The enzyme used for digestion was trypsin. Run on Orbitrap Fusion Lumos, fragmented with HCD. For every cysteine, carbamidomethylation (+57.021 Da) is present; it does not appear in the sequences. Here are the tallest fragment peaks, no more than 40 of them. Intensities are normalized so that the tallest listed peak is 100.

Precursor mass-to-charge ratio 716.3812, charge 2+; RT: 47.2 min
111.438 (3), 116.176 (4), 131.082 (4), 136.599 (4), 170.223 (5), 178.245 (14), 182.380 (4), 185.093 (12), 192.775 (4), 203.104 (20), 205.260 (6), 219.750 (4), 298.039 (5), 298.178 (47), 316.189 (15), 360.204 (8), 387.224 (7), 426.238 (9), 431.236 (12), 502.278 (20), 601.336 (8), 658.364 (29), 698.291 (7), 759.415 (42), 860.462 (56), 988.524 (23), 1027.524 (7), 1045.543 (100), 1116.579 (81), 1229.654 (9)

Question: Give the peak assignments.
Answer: y3 (360.204); y4 (431.236); y5 (502.278); y6 (601.336); y7 (658.364); y8 (759.415); y9 (860.462); y10 (988.524); y11 (1045.543); y12 (1116.579); y13 (1229.654); b2 (203.104); b3 (316.189); b4 (387.224); y11-18 (1027.524); b2-18 (185.093); b3-18 (298.178); b5-18 (426.238)

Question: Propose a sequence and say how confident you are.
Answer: TTIAGQTTGVAAGQR - 0.99